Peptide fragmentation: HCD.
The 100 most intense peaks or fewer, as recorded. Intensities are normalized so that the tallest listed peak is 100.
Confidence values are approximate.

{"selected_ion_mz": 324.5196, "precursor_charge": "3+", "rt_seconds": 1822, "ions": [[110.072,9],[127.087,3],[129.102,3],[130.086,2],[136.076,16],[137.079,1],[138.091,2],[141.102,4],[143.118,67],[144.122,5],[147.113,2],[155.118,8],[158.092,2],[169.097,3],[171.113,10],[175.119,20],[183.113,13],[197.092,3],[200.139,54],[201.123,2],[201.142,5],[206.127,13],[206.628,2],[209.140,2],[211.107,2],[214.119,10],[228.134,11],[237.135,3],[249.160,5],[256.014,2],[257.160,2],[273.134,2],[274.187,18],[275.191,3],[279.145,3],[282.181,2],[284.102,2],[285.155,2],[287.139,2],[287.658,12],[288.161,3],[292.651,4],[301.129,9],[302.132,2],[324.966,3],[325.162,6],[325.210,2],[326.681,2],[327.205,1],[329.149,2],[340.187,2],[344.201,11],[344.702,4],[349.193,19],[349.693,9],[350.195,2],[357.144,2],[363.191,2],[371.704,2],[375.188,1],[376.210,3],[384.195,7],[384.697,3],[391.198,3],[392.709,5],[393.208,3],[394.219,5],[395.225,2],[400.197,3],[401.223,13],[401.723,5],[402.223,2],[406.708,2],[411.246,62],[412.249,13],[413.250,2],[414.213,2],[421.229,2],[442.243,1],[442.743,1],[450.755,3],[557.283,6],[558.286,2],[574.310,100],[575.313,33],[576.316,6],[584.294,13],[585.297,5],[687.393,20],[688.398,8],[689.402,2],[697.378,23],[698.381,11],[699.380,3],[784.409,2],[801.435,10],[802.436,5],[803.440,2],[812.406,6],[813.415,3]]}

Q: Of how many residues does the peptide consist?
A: The peptide has 8 residues.

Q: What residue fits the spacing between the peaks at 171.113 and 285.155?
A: The gap amounts to 114.042; the matching residue is asparagine (N) at residue mass 114.043.

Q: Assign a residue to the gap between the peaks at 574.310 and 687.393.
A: A gap of 113.083 fits leucine or isoleucine (L/I), residue mass 113.084.

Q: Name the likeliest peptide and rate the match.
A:
1. AVNLYHVR, 99%

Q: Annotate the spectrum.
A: immonium H at 110.072 | immonium Y at 136.076 | immonium Y M+1 at 137.079 | a2 at 143.118 | a2 M+1 at 144.122 | y1-NH3 at 158.092 | b2 at 171.113 | y1 at 175.119 | NL-CO internal at 200.139 | NL-CO internal M+1 at 201.142 | y3++ at 206.127 | y3++ M+1 at 206.628 | HV-CO internal at 209.140 | VN internal at 214.119 | NL internal at 228.134 | HV internal at 237.135 | a3 at 257.160 | YH-CO internal at 273.134 | y2 at 274.187 | y2 M+1 at 275.191 | y4-NH3++ at 279.145 | b3 at 285.155 | y4++ at 287.658 | y4++ M+1 at 288.161 | YH internal at 301.129 | YH internal M+1 at 302.132 | VNL internal at 327.205 | y5++ at 344.201 | y5++ M+1 at 344.702 | NLY internal at 391.198 | y6-NH3++ at 392.709 | y6-NH3++ M+1 at 393.208 | y3-NH3 at 394.219 | y3-NH3 M+1 at 395.225 | YHV internal at 400.197 | y6++ at 401.223 | y6++ M+1 at 401.723 | y6++ M+2 at 402.223 | y3 at 411.246 | y3 M+1 at 412.249 | y3 M+2 at 413.250 | LYH internal at 414.213 | y7-NH3++ at 442.243 | y7-NH3++ M+1 at 442.743 | y7++ at 450.755 | y4-NH3 at 557.283 | y4-NH3 M+1 at 558.286 | y4 at 574.310 | y4 M+1 at 575.313 | y4 M+2 at 576.316 | y5 at 687.393 | y5 M+1 at 688.398 | y5 M+2 at 689.402 | y6-NH3 at 784.409 | y6 at 801.435 | y6 M+1 at 802.436 | y6 M+2 at 803.440